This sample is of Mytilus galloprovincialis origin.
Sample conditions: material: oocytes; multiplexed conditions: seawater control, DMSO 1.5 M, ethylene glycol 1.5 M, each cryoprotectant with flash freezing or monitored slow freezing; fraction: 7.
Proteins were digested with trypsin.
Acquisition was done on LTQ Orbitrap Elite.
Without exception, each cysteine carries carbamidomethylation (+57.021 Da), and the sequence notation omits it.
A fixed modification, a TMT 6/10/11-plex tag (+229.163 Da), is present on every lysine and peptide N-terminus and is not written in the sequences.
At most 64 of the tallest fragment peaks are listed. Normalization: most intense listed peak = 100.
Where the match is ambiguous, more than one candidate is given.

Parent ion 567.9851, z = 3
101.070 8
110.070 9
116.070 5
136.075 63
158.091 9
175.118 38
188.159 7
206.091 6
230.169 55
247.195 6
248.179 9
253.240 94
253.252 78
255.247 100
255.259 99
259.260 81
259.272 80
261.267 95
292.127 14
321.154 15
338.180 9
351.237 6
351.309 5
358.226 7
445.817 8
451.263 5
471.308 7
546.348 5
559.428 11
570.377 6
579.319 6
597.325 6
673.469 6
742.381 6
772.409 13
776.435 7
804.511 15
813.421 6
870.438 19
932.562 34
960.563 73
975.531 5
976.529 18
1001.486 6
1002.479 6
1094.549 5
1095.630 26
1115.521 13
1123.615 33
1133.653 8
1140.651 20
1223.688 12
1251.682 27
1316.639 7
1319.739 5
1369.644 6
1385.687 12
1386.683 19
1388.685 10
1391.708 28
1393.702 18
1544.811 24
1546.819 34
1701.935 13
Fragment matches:
mz,ion
175.118,y1 +R
338.180,y2 +Y
451.263,y3 +I
579.319,y4 +Q
742.381,y5 +Y
813.421,y6 +A
870.438,y7 +G
1001.486,y8 +M
1115.521,y9 +N
351.237,b2^2 +KN
960.563,b5 +MGA
1123.615,b6 +Y
1251.682,b7 +Q
158.091,y1-NH3
321.154,y2-NH3
559.428,a1
673.469,a2
804.511,a3
932.562,a5
1095.630,a6
1223.688,a7
1701.935,p
292.127,internal GAY
101.070,imm Q
136.075,imm Y
230.169,whole tag
What it could be: {"KNMGAYQIYR": "99%"}
Error: -6.1 ppm
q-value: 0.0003
Species: Mytilus galloprovincialis